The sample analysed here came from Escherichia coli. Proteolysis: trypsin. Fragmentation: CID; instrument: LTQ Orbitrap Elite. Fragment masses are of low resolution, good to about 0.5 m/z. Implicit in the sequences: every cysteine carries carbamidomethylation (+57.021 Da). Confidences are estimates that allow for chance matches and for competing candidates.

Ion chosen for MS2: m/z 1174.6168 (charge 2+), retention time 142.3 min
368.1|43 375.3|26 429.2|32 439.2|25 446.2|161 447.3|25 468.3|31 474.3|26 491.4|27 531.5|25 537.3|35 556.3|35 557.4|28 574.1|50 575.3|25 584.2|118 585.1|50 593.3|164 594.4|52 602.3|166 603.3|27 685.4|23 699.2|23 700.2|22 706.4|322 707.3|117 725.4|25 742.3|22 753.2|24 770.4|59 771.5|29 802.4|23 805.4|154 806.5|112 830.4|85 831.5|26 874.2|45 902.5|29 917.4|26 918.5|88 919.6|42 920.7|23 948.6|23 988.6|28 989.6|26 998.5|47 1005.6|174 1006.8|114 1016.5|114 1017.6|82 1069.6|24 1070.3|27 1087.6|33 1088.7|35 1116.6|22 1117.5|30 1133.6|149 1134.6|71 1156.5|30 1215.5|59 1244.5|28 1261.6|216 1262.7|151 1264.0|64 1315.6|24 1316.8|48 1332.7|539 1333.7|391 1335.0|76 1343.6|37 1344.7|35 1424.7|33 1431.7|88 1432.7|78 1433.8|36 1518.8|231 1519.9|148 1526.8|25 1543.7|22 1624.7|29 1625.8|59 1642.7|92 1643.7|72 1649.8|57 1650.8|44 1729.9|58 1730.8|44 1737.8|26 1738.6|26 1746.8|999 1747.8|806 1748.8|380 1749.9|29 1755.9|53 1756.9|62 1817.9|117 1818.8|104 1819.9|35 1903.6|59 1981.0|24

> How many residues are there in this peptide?
Peptide length = 21 residues.

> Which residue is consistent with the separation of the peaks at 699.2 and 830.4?
It works out to 131.2, which fits methionine (M) (residue mass 131.0).

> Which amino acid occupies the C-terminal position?
The residue is arginine (R).

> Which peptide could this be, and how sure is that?
(pyro)-QKQYAPMSVAQQSLVLFAAER
Assignment confidence: 99%

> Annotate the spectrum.
368.1: b3+
375.3: y3+
429.2: y4-NH3+
446.2: y4+
447.3: y4+ M+1
584.2: b5-H2O+
593.3: y5+
594.4: y5+ M+1
602.3: b5+
603.3: b5+ M+1
699.2: b6+
706.4: y6+
707.3: y6+ M+1
802.4: a7+
805.4: y7+
830.4: b7+
831.5: b7+ M+1
917.4: b8+
918.5: y8+
919.6: y8+ M+1
998.5: b9-H2O+
1005.6: y9+
1016.5: b9+
1017.6: b9+ M+1
1069.6: b10-H2O+
1087.6: b10+
1116.6: y10-NH3+
1133.6: y10+
1134.6: y10+ M+1
1215.5: b11+
1261.6: y11+
1262.7: y11+ M+1
1332.7: y12+
1333.7: y12+ M+1
1343.6: b12+
1344.7: b12+ M+1
1431.7: y13+
1432.7: y13+ M+1
1518.8: y14+
1519.9: y14+ M+1
1543.7: b14+
1624.7: b15-H2O+
1625.8: b15-NH3+
1642.7: b15+
1643.7: b15+ M+1
1649.8: y15+
1650.8: y15+ M+1
1729.9: y16-NH3+
1730.8: y16-NH3+ M+1
1737.8: b16-H2O+
1738.6: b16-H2O+ M+1
1746.8: y16+
1747.8: y16+ M+1
1755.9: b16+
1756.9: b16+ M+1
1817.9: y17+
1818.8: y17+ M+1
1981.0: y18+